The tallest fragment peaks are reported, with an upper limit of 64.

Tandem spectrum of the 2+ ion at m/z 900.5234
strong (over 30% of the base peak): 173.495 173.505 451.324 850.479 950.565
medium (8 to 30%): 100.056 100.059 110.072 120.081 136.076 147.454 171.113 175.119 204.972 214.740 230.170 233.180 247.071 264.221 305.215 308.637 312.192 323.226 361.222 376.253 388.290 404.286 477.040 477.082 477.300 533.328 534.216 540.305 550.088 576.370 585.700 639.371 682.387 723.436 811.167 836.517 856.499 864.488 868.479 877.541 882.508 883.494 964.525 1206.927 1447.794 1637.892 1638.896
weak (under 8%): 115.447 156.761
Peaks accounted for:
| m/z | ion |
|---|---|
| 120.081 | immonium F |
| 305.215 | intact tag |
| 376.253 | b_1 |
| 451.324 | y_1 |
| 477.300 | b_2 |
| 576.370 | b_3 |
| 682.387 | y_3 |
| 723.436 | b_4 |
| 836.517 | b_5 |
| 850.479 | y_5 |
| 950.565 | b_6 |
| 964.525 | y_6 |
Peptide candidates:
1) (tmtpro)-ATVFLNPAAC(cam)K(tmtpro) (firm, 99%)
Formula: C69[13C]14H136N16[15N]4O21S; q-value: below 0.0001; Stretches of unproven order: P7-A8, A9-C10

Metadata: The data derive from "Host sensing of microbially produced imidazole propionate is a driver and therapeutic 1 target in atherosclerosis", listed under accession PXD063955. Sample from Mus musculus. Peptides were generated by digestion with trypsin. Instrument: Orbitrap Fusion; fragmentation: HCD.